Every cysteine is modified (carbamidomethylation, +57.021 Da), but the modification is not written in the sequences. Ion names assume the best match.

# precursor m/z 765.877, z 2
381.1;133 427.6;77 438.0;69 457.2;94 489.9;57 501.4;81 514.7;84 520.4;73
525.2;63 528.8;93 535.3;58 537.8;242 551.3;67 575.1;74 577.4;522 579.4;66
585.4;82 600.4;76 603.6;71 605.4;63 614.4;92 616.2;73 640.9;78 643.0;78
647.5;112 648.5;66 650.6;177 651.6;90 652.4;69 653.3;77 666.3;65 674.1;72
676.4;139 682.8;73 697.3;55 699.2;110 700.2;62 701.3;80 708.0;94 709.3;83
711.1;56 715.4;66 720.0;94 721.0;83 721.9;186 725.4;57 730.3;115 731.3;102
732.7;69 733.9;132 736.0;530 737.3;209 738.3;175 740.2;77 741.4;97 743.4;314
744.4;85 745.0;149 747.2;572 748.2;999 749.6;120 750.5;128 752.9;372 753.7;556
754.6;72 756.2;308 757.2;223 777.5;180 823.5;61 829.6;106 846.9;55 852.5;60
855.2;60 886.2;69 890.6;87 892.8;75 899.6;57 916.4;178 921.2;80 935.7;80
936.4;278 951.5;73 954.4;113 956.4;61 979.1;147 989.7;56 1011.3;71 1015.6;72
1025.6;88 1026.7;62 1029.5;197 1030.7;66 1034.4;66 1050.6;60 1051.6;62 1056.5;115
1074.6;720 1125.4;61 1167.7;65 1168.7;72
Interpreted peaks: 520.4 y5 | 577.4 y6 +G | 676.4 y7 +V | 777.5 y8 +T | 890.6 y9 +I | 1074.6 y11 +PS | 537.8 y11^2 | 457.2 b4 | 954.4 b9 | 737.3 b7-NH3 | 936.4 b9-H2O
Top candidate: (-17.03)-QVDMPSITVGSQTGK, probability 99%
PTMs: cyclisation to pyroglutamate on the N-terminus
Theoretical neutral mass: 1529.7396 Da
Source protein: NodB homology domain-containing protein (HYQ45_017939, A0A8I2Z4V3)
Location: 649-663
Neutral mass: 1529.739 Da
Order not shown by the fragments: Q1-M4, P5-S6, S11-K15

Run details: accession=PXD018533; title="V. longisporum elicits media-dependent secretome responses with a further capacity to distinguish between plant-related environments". In terms of species, the sample is from Verticillium longisporum. Sample details: strain: Vl43; material: culture supernatant (exoproteome); medium: simulated xylem medium; time: 4 days in test medium after 4 days pre-culture. Digestion enzyme: trypsin. Acquisition: CID on LTQ Orbitrap Velos. MS2 resolution: low (0.5 m/z tolerance).